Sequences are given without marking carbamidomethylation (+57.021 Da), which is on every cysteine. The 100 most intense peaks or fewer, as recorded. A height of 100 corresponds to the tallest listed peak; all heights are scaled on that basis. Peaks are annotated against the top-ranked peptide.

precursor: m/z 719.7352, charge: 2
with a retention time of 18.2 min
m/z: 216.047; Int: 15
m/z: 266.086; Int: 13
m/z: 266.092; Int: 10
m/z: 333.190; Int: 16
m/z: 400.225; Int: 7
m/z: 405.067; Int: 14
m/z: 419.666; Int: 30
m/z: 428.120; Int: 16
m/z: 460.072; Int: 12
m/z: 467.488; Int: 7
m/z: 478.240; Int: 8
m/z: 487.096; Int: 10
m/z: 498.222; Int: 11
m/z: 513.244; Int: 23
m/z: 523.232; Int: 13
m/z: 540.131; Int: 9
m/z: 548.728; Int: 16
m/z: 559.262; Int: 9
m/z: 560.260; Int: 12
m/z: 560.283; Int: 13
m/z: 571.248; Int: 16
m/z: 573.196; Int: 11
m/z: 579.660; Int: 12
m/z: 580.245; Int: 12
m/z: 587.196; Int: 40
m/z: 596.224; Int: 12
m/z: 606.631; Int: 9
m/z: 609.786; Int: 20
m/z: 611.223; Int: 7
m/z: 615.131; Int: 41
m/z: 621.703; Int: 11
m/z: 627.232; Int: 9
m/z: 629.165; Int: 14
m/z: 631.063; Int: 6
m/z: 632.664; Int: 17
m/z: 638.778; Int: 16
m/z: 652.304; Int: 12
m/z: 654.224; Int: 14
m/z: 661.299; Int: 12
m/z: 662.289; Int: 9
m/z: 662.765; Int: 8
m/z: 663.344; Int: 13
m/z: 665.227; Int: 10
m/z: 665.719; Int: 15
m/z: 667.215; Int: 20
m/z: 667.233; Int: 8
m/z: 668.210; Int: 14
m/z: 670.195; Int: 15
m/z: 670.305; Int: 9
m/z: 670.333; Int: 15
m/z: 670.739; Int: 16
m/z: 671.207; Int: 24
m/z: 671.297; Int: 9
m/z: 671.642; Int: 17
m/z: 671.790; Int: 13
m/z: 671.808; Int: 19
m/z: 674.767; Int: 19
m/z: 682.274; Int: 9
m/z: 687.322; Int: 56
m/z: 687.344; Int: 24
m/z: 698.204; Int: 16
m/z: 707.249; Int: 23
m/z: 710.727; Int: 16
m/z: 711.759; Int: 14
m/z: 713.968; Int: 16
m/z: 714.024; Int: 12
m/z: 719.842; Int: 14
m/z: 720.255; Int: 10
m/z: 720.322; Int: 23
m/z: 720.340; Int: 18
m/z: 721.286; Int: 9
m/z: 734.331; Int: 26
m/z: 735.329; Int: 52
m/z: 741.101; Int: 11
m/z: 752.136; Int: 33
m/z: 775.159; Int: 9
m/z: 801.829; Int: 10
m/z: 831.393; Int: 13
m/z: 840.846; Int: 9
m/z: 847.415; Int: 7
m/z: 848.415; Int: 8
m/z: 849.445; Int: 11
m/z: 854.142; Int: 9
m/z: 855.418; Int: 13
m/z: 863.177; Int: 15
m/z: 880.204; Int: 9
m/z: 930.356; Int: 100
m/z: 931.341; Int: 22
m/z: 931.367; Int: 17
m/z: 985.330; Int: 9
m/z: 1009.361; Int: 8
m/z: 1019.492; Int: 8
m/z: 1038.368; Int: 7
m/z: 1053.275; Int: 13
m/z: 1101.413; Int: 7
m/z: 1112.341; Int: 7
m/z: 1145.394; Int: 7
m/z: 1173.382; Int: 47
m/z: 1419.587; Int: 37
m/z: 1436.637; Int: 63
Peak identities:
- y2 +CS, 266.086
- y4 +Y[Phospho]Y[Phospho], 752.136
- y5 +Q, 880.204
- b5, 559.262
- b6 +Q, 687.322
- b7 +Y[Phospho], 930.356
- b8 +Y[Phospho], 1173.382
- b8++, 587.196
- b9++ +C, 667.215
- y5-NH3, 863.177
- b6-NH3, 670.305
- a8, 1145.394
- prec-H3PO4++, 670.739
- prec-H2O++, 710.727
- internal QY[Phospho]Y[Phospho]C, 775.159
- b7 M+1, 931.367
Top candidate: RVDGMQY[Phospho]Y[Phospho]CS
Confidence: 0.99
Modifications: phosphorylation on Y7 and phosphorylation on Y8
Molecular formula: C53H81N15O24P2S2
Intensity explained: 25%
Backbone bonds with an ion: 5 of 9
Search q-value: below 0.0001
Measured neutral mass: 1437.456 Da
Order taken from the database: R1-M5

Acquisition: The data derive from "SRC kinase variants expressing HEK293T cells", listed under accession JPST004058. organism=Homo sapiens. Experimental condition: strain: HEK293T; material: cell lysate; extract: TiO2 phosphopeptide enrichment. Cleaved with trypsin.